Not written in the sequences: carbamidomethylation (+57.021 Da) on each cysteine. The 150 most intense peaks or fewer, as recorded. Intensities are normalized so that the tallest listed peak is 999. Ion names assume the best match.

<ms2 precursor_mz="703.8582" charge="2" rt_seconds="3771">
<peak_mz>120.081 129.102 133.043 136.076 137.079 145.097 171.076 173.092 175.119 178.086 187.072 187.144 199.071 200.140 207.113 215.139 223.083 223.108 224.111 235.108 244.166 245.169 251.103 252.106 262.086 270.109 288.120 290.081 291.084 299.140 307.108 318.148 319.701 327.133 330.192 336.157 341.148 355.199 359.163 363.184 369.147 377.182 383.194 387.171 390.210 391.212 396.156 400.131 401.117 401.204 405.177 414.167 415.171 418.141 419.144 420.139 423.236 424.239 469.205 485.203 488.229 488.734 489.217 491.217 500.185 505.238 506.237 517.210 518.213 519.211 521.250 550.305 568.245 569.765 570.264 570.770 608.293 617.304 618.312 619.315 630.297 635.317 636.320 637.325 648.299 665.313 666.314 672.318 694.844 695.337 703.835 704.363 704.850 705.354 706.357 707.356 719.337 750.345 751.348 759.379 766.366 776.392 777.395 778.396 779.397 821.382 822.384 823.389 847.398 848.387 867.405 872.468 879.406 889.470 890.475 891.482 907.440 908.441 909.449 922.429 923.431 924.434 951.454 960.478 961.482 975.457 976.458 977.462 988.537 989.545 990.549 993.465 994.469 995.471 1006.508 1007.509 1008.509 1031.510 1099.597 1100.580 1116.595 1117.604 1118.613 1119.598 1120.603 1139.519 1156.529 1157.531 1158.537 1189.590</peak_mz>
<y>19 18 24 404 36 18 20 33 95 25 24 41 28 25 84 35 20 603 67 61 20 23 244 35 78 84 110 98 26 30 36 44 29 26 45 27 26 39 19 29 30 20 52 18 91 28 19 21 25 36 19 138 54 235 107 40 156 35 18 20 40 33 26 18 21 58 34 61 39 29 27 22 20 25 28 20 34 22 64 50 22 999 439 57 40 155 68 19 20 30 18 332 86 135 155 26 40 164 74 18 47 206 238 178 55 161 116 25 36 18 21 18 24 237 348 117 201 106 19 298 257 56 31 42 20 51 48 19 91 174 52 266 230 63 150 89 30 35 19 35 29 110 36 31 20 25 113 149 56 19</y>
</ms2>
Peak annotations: 129.102 -> y1-H2O; 187.072 -> b2; 270.109 -> b3-H2O; 288.120 -> b3; 363.184 -> y3; 383.194 -> b4-H2O; 401.204 -> b4; 608.293 -> y6; 665.313 -> y7; 666.314 -> y7 isotope; 695.337 -> prec-NH3²⁺; 907.440 -> y9; 908.441 -> y9 isotope; 909.449 -> y9 2nd isotope; 1006.508 -> y10; 1007.509 -> y10 isotope; 1008.509 -> y10 2nd isotope; 1119.598 -> y11; 1120.603 -> y11 isotope
Match: ADTLVELGSGTSEK, 0.90
Modified residues: none | Calculated mass: 1405.6937 Da | Mass error: +5.8 ppm | Intensity explained: 10% | Backbone bonds with an ion: 7 of 13 | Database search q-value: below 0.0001 | Protein match: Histidine N-alpha-methyltransferase (egtD, P9WN47) | Position in protein: 79-92 | Protein's organism: Mycobacterium tuberculosis
Likely co-fragmented peptide: SYYATADPDTFR (2+, m/z 703.82): 175.119 -> y1; 251.103 -> b2; 414.167 -> b3; 423.236 -> y3; 485.203 -> b4; 635.317 -> y5; 750.345 -> y6; 821.382 -> y7; 922.429 -> y8; 993.465 -> y9; 1156.529 -> y10

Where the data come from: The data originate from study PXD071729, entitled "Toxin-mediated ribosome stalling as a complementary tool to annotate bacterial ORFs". Sample from Mycobacterium tuberculosis H37Rv. Proteolytic enzyme: trypsin. MS used: Orbitrap Eclipse.